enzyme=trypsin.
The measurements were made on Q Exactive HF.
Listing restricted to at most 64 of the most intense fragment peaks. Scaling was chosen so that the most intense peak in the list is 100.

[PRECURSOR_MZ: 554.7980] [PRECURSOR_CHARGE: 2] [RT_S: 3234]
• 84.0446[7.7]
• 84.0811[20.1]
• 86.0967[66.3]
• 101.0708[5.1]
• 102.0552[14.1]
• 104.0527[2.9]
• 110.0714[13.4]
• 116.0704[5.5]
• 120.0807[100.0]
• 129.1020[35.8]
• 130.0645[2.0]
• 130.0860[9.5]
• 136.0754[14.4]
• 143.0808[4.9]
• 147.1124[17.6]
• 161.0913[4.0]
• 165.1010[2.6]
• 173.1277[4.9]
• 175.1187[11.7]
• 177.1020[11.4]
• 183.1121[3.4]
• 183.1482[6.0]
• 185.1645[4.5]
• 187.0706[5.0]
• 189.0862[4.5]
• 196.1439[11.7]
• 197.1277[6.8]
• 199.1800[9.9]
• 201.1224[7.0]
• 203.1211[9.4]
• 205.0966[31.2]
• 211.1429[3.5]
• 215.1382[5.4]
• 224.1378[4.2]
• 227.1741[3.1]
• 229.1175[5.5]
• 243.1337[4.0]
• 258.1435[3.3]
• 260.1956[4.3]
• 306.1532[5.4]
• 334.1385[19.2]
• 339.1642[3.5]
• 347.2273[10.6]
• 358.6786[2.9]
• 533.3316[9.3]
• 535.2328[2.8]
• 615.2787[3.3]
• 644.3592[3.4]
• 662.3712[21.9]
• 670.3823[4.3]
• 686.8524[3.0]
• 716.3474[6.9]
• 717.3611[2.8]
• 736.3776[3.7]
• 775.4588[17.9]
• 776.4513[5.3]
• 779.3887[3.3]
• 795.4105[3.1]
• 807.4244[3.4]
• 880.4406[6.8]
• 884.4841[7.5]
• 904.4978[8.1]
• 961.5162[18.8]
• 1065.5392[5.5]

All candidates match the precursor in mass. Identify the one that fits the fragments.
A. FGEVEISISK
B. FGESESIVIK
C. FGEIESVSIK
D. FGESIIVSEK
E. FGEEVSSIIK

Answer: C

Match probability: 99%
Labelled peaks:
120.0807 → Imm-F
86.0967 → Imm-L/I
129.1020 → y1-H2O
205.0966 → b2
662.3712 → y6
84.0811 → Imm-K-NH3
334.1385 → b3
961.5162 → y9
775.4588 → y7
147.1124 → y1
102.0552 → Imm-E
177.1020 → a2
347.2273 → y3
130.0860 → y1-NH3
533.3316 → y5
904.4978 → y8
84.0446 → Imm-E-H2O
201.1224 → internal-SI
215.1382 → internal-EI-CO
187.0706 → internal-GE
173.1277 → internal-SI-CO
260.1956 → y2
243.1337 → internal-EI
644.3592 → y6-H2O
183.1121 → internal-SI-H2O